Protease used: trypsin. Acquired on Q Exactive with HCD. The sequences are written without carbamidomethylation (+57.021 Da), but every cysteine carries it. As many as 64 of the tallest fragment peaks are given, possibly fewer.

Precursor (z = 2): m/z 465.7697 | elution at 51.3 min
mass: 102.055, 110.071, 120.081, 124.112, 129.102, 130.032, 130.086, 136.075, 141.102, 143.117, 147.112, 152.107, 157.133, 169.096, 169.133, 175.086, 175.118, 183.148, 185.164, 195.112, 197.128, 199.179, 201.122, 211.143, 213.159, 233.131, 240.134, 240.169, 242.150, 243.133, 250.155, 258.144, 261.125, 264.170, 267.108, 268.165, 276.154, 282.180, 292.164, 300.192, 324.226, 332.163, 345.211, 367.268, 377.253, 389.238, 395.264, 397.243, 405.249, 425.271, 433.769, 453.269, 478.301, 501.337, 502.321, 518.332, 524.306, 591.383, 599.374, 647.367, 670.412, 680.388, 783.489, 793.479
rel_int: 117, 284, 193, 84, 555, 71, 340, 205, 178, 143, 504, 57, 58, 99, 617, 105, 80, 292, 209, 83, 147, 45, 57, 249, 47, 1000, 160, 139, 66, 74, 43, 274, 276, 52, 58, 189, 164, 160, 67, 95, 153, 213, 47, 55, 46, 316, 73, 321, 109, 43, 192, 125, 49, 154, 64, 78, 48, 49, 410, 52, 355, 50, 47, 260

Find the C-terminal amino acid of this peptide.
K (lysine).

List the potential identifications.
M[Oxidation]IAPLLEK
Assignment confidence: confident

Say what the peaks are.
imm(E) 102.06 | y1-H2O 129.10 | y1-NH3 130.09 | y1 147.11 | b2-CH4SO 197.13 | a2 233.13 | y2-H2O 258.14 | b2 261.13 | b3-CH4SO 268.17 | y2 276.15 | int IAP 282.18 | y5^2 300.19 | int PLL 324.23 | b3 332.16 | y3 389.24 | int IAPL 395.26 | parent-CH4SO^2 433.77 | int PLLE 453.27 | b5-CH4SO 478.30 | y4 502.32 | b6-CH4SO 591.38 | y5 599.37 | y6 670.41 | y7 783.49

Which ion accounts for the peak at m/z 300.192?
The identity of the m/z 300.192 peak is y5^2: the last 5 residues (PLLEK), charge 2+.

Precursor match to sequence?
Error -0.8 ppm vs. calculated m/z 465.7701.

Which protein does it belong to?
Thioredoxin (DASC09_018160, A0AAV5QII3, Saccharomycopsis crataegensis), residues 35 to 42.